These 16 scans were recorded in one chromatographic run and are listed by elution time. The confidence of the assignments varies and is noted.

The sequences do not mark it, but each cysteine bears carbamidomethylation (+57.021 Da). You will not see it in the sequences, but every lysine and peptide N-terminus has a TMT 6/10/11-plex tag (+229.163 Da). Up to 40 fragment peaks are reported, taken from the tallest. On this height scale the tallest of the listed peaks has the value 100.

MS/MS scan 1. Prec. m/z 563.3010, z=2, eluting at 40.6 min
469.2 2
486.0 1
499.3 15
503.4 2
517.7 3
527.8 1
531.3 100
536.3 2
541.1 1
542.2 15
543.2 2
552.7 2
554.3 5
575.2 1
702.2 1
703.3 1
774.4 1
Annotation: 531.3 [y5]; 554.3 [p-H2O^2+]
First choice: M(ox)AM(ox)TAAIR [35%] / something unlisted [65%]

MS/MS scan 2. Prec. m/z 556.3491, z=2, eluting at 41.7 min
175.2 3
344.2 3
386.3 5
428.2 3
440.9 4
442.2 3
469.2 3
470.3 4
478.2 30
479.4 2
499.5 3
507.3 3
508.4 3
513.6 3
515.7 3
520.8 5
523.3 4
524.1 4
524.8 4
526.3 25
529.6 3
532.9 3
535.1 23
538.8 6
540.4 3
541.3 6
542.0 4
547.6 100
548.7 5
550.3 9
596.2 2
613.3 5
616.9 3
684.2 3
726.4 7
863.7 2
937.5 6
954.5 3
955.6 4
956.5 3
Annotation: 175.2 [y1]; 428.2 [y4]; 726.4 [y7]; 386.3 [b1]; 499.5 [b2]; 937.5 [b7]; 547.6 [p-H2O^2+]
First choice: RLNAPVGR [70%] / something unlisted [30%]

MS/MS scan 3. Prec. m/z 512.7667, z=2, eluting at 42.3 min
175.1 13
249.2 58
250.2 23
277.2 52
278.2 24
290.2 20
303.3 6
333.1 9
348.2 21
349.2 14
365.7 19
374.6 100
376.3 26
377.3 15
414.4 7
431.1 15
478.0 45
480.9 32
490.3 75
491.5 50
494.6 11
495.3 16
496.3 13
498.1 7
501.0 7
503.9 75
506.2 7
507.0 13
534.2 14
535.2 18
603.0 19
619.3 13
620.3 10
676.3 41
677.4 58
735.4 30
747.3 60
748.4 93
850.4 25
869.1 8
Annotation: none made
First choice: none found

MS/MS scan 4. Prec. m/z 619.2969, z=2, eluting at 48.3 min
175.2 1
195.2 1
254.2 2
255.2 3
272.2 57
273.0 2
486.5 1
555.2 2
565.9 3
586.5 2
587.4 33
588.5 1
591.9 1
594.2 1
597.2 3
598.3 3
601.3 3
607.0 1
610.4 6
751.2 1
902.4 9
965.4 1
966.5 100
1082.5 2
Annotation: 175.2 [y1]; 272.2 [y2]; 966.5 [b7]; 255.2 [y2-NH3]; 598.3 [y6-H2O]; 610.4 [p-H2O^2+]
First choice: NMM(ox)AASDPR [55%] / NM(ox)MAASDPR [35%]

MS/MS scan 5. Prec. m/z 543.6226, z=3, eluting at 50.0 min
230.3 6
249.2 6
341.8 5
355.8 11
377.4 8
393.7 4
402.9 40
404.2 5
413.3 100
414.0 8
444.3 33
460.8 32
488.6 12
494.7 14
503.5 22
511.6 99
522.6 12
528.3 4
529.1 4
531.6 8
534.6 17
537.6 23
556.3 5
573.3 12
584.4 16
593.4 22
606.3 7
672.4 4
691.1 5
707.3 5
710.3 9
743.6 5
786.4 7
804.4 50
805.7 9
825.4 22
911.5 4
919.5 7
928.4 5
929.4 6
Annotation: 249.2 [y2]; 606.3 [y3]; 707.3 [y4]; 804.4 [y5]; 402.9 [y5^2+]; 919.5 [y6]; 529.1 [y7^2+]; 593.4 [y8^2+]; 444.3 [b2]; 573.3 [b3]; 710.3 [b4]; 355.8 [b4^2+]; 825.4 [b5]; 413.3 [b5^2+]; 691.1 [b8^2+]; 494.7 [b9^3+]; 393.7 [y5-H2O^2+]; 584.4 [y8-H2O^2+]; 404.2 [b5-H2O^2+]; 503.5 [b7-H2O^2+]; 537.6 [p-H2O^3+]
First choice: VDEHDPTKTE [95%]
Calculated mass: 1627.8459 Da
Bond coverage: 8 of 9
Residues whose order the peaks leave open: V1-D2

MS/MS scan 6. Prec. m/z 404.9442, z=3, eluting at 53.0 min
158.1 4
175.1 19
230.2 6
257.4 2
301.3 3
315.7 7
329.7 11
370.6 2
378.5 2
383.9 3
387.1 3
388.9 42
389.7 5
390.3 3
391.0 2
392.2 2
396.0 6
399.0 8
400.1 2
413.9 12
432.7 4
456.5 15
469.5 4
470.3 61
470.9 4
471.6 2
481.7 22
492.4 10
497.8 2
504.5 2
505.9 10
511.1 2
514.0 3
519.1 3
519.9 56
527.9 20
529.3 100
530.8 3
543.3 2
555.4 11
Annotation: none made
First choice: not identified

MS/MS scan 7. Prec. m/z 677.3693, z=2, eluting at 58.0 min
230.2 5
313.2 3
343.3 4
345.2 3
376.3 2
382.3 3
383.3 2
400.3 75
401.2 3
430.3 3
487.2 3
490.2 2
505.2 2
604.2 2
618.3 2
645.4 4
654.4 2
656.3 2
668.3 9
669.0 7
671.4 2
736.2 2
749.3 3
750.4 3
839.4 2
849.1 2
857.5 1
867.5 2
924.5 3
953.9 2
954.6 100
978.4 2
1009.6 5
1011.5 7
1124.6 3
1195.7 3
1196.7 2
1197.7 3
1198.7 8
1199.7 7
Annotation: 400.3 [y3]; 924.5 [y9]; 1011.5 [y10]; 343.3 [b1]; 430.3 [b2]; 487.2 [b3]; 671.4 [b5]; 954.6 [b8]; 382.3 [y3-H2O]; 750.4 [b6-H2O]; 668.3 [p-H2O^2+]; 401.2 [y3 13C]
First choice: ISGPSPADPQR [95%]
Calculated mass: 1352.7251 Da
Bond coverage: 5 of 10
Residues whose order the peaks leave open: P4-S5, P6-D8, P9-R11

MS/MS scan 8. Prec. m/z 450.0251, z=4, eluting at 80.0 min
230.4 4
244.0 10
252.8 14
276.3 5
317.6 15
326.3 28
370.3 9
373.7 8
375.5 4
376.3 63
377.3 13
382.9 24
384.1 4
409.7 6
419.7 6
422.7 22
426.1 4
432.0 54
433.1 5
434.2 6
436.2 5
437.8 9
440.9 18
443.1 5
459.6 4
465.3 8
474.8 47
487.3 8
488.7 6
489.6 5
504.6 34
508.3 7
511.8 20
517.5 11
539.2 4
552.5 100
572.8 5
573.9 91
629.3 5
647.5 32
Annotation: none made
First choice: no peptide assigned

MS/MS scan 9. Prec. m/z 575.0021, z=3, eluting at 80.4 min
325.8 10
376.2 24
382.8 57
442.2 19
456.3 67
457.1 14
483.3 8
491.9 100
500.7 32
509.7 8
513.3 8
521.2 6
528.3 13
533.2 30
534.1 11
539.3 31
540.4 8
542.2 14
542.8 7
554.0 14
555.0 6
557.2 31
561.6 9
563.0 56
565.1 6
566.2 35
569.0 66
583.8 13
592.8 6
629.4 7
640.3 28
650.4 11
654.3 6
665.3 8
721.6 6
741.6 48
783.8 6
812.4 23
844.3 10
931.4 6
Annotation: 376.2 [y1]; 539.3 [y2]; 640.3 [y3]; 741.6 [y4]; 812.4 [y5]; 442.2 [b2]; 513.3 [b3]; 650.4 [b4]; 325.8 [b4^2+]; 382.8 [b5^2+]; 456.3 [b6^2+]; 491.9 [b7^2+]; 542.2 [b8^2+]; 592.8 [b9^2+]; 528.3 [y7-H2O^2+]; 533.2 [b8-H2O^2+]; 583.8 [b9-H2O^2+]; 665.3 [b10-H2O^2+]; 569.0 [p-H2O^3+]; 540.4 [y2 13C]
First choice: VLAHNFATTYK [98%]
Calculated mass: 1721.9870 Da
Bond coverage: 9 of 10
Residues whose order the peaks leave open: V1-L2

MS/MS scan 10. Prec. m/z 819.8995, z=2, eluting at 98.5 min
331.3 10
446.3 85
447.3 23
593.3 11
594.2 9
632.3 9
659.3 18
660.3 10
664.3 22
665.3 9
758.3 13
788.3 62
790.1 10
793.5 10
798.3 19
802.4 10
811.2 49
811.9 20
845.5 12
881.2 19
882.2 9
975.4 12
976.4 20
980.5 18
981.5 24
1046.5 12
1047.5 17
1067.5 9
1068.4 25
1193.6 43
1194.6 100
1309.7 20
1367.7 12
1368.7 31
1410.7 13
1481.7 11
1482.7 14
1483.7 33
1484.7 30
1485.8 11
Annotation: none made
First choice: unknown

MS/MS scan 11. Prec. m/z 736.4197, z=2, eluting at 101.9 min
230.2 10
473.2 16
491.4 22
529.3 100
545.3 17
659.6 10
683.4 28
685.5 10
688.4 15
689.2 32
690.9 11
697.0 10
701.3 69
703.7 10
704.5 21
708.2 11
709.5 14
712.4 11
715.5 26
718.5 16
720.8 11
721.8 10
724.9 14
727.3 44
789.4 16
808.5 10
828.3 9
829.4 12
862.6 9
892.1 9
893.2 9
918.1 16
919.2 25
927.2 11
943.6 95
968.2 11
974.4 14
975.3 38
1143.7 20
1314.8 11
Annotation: 529.3 [y5]; 1143.7 [y11]; 545.3 [b3]; 715.5 [b5]; 943.6 [b7]; 727.3 [p-H2O^2+]
First choice: VSEAVLDSPLGR [60%] / something unlisted [40%]

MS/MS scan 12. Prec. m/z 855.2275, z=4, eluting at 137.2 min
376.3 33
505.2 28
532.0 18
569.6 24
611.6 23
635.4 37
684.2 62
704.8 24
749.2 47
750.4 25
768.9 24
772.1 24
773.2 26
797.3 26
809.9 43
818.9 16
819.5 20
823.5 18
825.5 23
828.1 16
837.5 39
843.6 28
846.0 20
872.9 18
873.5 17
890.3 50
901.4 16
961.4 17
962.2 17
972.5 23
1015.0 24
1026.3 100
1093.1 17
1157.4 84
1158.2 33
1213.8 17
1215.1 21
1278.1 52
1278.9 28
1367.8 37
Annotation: 376.3 [y1]; 825.5 [y4]; 972.5 [y5]; 1367.8 [y9]; 749.2 [y10^2+]; 828.1 [y12^2+]; 1026.3 [b16^2+]; 1215.1 [b20-H2O^2+]
First choice: KLANLPTLVQGLGSAEPAVQFECCK [90%]
Calculated mass: 3416.8769 Da
Bond coverage: 6 of 24
Residues whose order the peaks leave open: K1-G13, S14-A15, P17-Q20, E22-C24

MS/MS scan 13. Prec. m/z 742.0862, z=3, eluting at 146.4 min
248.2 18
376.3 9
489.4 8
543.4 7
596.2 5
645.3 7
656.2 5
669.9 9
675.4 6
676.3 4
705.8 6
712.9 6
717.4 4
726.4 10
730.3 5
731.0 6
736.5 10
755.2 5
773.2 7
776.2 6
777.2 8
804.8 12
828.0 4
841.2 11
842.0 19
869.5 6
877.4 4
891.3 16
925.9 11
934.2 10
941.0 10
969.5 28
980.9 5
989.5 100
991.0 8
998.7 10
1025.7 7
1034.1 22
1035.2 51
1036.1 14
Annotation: none made
First choice: none found

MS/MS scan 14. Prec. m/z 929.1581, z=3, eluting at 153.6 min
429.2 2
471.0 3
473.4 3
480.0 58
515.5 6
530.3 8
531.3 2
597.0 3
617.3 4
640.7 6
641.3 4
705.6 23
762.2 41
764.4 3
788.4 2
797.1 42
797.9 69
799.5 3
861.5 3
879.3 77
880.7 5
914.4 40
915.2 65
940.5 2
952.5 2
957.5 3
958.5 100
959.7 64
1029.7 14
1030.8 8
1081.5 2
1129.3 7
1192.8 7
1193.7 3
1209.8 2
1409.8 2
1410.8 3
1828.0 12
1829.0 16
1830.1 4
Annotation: 473.4 [y2]; 530.3 [y3]; 617.3 [y4]; 764.4 [y5]; 861.5 [y6]; 958.5 [y7]; 480.0 [y7^2+]; 1029.7 [y8]; 515.5 [y8^2+]; 1192.8 [y9]; 597.0 [y9^2+]; 952.5 [b6]; 1081.5 [b7]; 1209.8 [b8]; 1409.8 [b10]; 705.6 [b10^2+]; 762.2 [b11^2+]; 797.1 [b12^2+]; 879.3 [b13^2+]; 1828.0 [b14]; 914.4 [b14^2+]; 940.5 [y7-H2O]; 788.4 [b12-H2O^2+]; 531.3 [y3 13C]; 959.7 [y7 13C]; 1030.8 [y8 13C]; 1193.7 [y9 13C]; 1829.0 [b14 13C]
First choice: MTVYDLEQAELAYAPPFSGPK [99%]
Calculated mass: 2784.4450 Da
Bond coverage: 13 of 20
Residues whose order the peaks leave open: M1-L6, A9-E10, P20-K21

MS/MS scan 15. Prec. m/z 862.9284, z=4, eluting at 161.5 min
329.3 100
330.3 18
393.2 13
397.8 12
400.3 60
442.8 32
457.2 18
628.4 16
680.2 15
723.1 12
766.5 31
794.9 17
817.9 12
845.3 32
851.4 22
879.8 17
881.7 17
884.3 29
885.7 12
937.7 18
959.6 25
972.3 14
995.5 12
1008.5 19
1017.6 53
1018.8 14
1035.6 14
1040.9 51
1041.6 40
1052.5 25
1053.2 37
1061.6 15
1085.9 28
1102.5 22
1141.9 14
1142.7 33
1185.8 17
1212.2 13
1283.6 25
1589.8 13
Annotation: 329.3 [y3]; 457.2 [y5]; 1008.5 [y10]; 817.9 [y17^2+]; 881.7 [y18^2+]; 959.6 [y20^2+]; 995.5 [y21^2+]; 1052.5 [y22^2+]; 1102.5 [y23^2+]; 1283.6 [y26^2+]; 442.8 [b6^2+]; 766.5 [b12^2+]; 794.9 [b13^2+]; 1085.9 [b19^2+]; 1141.9 [b20^2+]; 1185.8 [b21^2+]; 1061.6 [y11-H2O]; 1212.2 [b22-H2O^2+]; 400.3 [b2 or y4]
First choice: AVPQCVSDCVDAGVQGAIILSAGFAEM(ox)GAPGR [90%]
Calculated mass: 3447.6788 Da
Bond coverage: 14 of 31
Residues whose order the peaks leave open: A1-V6, S7-C9, G16-I19, G23-M27, G28-A29, P30-R32

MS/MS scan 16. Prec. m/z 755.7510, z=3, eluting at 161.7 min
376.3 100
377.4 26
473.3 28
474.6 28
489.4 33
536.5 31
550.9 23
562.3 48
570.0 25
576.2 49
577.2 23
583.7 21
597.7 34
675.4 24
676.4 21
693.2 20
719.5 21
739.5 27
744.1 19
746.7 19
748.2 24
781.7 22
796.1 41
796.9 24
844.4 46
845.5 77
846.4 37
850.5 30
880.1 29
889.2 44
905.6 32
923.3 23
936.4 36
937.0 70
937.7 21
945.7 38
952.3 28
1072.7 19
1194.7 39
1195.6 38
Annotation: 376.3 [y1]; 489.4 [y2]; 576.2 [y3]; 536.5 [y8^2+]; 905.6 [b6]; 562.3 [b8^2+]; 1194.7 [b9]; 597.7 [b9^2+]; 739.5 [b12^2+]; 845.5 [b14^2+]; 889.2 [b15^2+]; 945.7 [b16^2+]; 880.1 [b15-H2O^2+]; 936.4 [b16-H2O^2+]; 675.4 [y4 or b4]; 796.1 [y13^2+ or b13^2+]; 377.4 [y1 13C]; 577.2 [y3 13C]
First choice: WDSGMVFAAPADLVSLK [90%]
Calculated mass: 2264.2281 Da
Bond coverage: 7 of 16
Residues whose order the peaks leave open: W1-V6, F7-A8, P10-D12, L13-V14

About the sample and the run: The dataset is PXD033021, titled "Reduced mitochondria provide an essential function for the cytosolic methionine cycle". The sample material stems from Paratrimastix pyriformis. The proteins underwent trypsin digestion. Instrument and fragmentation method: Orbitrap Fusion, CID. Expect fragment mass errors of up to 0.5 m/z.